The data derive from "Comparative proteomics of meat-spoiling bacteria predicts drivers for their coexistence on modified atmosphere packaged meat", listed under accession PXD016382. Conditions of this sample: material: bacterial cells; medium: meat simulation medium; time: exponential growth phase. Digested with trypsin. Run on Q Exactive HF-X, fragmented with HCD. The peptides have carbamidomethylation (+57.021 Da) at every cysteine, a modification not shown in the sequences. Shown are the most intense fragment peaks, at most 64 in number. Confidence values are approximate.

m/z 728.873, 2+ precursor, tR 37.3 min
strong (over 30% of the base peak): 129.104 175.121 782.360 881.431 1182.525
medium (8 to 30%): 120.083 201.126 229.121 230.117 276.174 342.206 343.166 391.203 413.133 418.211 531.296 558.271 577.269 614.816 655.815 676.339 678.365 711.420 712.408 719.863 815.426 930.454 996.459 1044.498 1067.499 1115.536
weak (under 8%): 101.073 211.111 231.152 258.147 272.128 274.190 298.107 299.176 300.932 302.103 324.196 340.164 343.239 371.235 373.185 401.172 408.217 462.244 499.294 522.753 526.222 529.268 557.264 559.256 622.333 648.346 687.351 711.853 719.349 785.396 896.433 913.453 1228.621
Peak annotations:
y(1) 175.121
y(3) 418.211
y(4) 531.296
y(5) 678.365
y(6) 815.426
y(6)^2 408.217
y(7) 930.454
y(8) 1044.498
y(8)^2 522.753
y(9) 1115.536
y(9)^2 558.271
y(10) 1228.621
y(10)^2 614.816
b(2) 229.121
b(3) 342.206
b(2)-18 211.111
b(3)-18 324.196
a(2) 201.126
prec-18^2 719.863
int. IAN 299.176
imm(F) 120.083
Putative peptide: EVIANDHFINER (prob. 0.99)
Modifications: none; Matched intensity: 33%; Bond coverage: 9 of 11; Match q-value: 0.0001; Taxon: Carnobacterium divergens; Measured neutral mass: 1455.731 Da; Stretches of unproven order: E1-V2, N10-E11
Likely co-fragmented peptide: FKDADVPMTYDR [z=2] - b(2) 276.174, b(3) 391.203, b(4) 462.244, b(5) 577.269, b(6) 676.339, y(6) 782.360, y(7) 881.431, y(8) 996.459, y(9) 1067.499, y(10) 1182.525